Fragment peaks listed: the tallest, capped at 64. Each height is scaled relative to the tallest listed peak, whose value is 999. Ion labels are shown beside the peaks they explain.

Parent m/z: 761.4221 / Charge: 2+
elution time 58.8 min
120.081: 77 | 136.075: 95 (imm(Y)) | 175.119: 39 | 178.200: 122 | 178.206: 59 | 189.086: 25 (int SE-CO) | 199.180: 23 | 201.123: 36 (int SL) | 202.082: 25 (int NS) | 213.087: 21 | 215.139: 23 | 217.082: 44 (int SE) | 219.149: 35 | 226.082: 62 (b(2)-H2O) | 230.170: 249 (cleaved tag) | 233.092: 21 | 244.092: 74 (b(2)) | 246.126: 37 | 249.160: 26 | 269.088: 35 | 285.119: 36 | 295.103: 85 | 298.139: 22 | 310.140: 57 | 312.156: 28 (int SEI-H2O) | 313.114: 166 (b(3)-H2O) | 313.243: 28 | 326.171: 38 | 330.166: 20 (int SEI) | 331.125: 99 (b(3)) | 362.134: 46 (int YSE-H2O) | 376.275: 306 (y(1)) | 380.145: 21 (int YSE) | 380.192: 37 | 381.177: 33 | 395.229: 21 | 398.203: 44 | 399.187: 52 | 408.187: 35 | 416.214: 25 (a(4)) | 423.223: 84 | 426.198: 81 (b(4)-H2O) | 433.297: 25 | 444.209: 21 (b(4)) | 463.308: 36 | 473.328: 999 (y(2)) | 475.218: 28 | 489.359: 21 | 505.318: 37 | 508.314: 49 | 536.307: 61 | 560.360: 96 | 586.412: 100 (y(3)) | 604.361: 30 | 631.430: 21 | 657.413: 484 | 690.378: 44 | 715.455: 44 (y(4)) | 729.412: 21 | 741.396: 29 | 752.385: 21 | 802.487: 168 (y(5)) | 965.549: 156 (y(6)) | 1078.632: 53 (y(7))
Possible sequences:
* ENSLLYSEIPK[TMT6plex] 0.99
Modifications: a TMT 6/10/11-plex tag on K11; Molecular formula: C66[13C]4H113N14[15N]O22; Monoisotopic mass: 1520.8289 Da; Error: +0.5 ppm; Bond coverage: 9 of 10; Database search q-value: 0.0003; Protein match: Dipeptidyl peptidase 9 (Dpp9, Q8BVG4); Species: Mus musculus; Stretches of unproven order: E1-N2

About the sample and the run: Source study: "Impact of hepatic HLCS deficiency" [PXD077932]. This one is from Mus musculus. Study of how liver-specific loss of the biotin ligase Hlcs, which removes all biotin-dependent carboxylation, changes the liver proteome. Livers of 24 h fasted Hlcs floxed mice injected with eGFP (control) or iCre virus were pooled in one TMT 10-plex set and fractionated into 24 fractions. Sample conditions: run type: fraction series; material: liver; genotype: Hlcs floxed; time: 24 h fasted; tmt mix: eGFP-injected control and iCre-injected Hlcs liver knockout; fraction: 18. The digestion used trypsin. The peptide ions were fragmented by HCD; the mass spectrometer was Orbitrap Fusion Lumos.